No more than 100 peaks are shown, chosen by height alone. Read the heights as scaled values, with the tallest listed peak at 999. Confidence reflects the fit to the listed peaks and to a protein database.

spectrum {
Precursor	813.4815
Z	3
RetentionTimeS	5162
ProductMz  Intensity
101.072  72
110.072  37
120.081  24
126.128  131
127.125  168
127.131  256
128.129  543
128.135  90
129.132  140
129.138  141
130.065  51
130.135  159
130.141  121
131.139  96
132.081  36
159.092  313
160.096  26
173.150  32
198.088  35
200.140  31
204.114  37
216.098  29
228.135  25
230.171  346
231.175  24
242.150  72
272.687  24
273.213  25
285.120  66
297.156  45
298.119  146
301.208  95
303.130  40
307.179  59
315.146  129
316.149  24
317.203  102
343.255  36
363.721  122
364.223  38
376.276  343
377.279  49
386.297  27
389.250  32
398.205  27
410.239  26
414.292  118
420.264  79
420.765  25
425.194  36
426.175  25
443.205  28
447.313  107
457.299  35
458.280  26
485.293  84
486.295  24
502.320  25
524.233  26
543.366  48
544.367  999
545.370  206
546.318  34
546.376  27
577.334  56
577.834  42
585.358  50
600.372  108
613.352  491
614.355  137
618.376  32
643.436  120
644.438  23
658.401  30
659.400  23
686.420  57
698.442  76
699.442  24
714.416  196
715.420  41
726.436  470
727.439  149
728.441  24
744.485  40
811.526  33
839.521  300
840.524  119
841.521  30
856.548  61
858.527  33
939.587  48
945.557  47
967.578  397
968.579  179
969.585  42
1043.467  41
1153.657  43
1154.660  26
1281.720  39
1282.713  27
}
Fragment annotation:
imm. Q: 101.072
reporter ion: 126.128
reporter ion: 127.125
reporter ion: 127.131
reporter ion: 128.129
reporter ion: 128.135
reporter ion: 129.132
reporter ion: 129.138
reporter ion: 130.135
reporter ion: 130.141
reporter ion: 131.139
imm. W: 159.092
imm. W iso1: 160.096
int. NT-H2O: 198.088
int. QV-CO: 200.140
int. NT: 216.098
int. QV: 228.135
intact tag: 230.171
intact tag iso1: 231.175
int. QI: 242.150
y_3++: 272.687
int. SNT-H2O: 285.120
int. PAQ: 297.156
int. SNT: 303.130
int. QW: 315.146
int. QW iso1: 316.149
b_1: 317.203
y_1: 376.276
y_1 iso1: 377.279
int. PAQI: 410.239
int. QWQ: 443.205
y_2: 447.313
a_3: 457.299
b_3: 485.293
b_3 iso1: 486.295
y_3: 544.367
y_3 iso1: 545.370
y_3 iso2: 546.376
a_4: 585.358
b_4: 613.352
b_4 iso1: 614.355
y_4: 643.436
y_4 iso1: 644.438
a_5: 698.442
a_5 iso1: 699.442
b_5: 726.436
b_5 iso1: 727.439
b_5 iso2: 728.441
y_5: 744.485
a_6: 811.526
b_6: 839.521
b_6 iso1: 840.524
b_6 iso2: 841.521
y_6: 858.527
a_7: 939.587
y_7: 945.557
b_7: 967.578
b_7 iso1: 968.579
b_7 iso2: 969.585
b_8: 1153.657
b_8 iso1: 1154.660
b_9: 1281.720
b_9 iso1: 1282.713
Ranked matches: {"(tmt)-SPAQILQWQVLSNTVPAK(tmt)": "secure, 99%"}
Theoretical neutral mass: 2437.4099 Da
Precursor mass error: +5.2 ppm
Explained intensity: 81%
Backbone bonds with an ion: 15 of 17
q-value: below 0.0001
Source protein: Kappa-casein (CSN3, P02668)
Position in protein: 90-107
Organism: Bos taurus

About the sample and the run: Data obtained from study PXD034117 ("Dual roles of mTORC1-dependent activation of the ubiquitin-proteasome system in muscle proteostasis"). The sample analysed here came from Mus musculus. Sample conditions: material: skeletal muscle. Proteins were digested with trypsin. Instrument used: Q Exactive HF.